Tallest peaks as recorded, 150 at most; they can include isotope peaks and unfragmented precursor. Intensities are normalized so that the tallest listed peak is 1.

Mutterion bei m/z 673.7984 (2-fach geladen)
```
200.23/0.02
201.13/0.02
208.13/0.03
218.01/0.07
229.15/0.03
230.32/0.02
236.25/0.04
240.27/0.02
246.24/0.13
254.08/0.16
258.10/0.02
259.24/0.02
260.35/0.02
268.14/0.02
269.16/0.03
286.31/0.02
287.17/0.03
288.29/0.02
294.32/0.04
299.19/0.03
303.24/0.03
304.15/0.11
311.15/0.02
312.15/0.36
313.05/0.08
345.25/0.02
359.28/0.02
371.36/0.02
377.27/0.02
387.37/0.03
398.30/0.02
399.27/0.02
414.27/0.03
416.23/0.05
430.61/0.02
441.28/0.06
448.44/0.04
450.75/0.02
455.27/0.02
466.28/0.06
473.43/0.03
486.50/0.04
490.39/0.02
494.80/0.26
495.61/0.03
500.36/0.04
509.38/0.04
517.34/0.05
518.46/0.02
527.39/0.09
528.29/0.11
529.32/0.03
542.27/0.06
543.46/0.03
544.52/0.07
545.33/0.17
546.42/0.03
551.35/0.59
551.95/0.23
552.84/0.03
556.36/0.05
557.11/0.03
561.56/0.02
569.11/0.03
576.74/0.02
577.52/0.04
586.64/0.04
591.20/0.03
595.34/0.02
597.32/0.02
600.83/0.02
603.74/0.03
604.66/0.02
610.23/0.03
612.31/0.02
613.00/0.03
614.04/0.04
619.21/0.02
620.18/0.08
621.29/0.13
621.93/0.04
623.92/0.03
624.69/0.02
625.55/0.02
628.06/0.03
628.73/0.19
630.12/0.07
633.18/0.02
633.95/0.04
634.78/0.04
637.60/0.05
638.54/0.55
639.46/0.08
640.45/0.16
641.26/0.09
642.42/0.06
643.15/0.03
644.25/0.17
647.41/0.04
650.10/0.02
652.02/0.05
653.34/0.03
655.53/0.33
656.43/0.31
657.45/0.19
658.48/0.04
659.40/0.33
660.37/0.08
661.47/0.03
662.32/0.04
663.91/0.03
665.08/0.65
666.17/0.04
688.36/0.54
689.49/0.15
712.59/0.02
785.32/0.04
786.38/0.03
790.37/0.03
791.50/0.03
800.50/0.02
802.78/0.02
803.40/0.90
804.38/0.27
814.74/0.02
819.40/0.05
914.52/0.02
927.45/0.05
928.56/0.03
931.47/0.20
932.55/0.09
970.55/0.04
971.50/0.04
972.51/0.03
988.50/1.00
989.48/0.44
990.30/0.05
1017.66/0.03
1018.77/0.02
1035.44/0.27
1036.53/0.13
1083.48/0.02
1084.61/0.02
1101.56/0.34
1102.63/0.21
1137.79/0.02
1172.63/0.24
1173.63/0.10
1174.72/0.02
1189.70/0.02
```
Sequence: AC(+71.04)IGKDC(+57.02)SEHR, very likely
Elemental formula: C52H87N19O19S2
Backbone bonds with an ion: 10 of 10
Source protein: Probable helicase senataxin (Setx, A2AKX3)
Position in protein: 1027-1037
Measured neutral mass: 1345.582 Da
Order not shown by the fragments: none
Ions assigned: 246.24 b2; 312.15 y2; 416.23 b4; 441.28 y3; 494.80 y8++; 527.39 b5-NH3; 528.29 y4; 529.32 y4 M+1; 551.35 y9++; 638.54 y10++; 659.40 b6; 660.37 b6 M+1; 665.08 prec-H2O++; 688.36 y5; 689.49 y5 M+1; 785.32 y6-H2O; 803.40 y6; 804.38 y6 M+1; 819.40 b7; 931.47 y7; 932.55 y7 M+1; 970.55 y8-H2O; 971.50 y8-NH3; 988.50 y8; 989.48 y8 M+1; 1035.44 b9; 1036.53 b9 M+1; 1101.56 y9; 1102.63 y9 M+1; 1172.63 b10; 1173.63 b10 M+1

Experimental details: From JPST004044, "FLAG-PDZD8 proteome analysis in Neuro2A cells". The sample comes from Mus musculus. Experimental condition: strain: Neuro2A; material: cells; extract: FLAG immunoprecipitate. The digestion used trypsin. MS/MS acquired on LTQ Orbitrap. Fragments were measured at unit resolution, so match them within 0.5 m/z.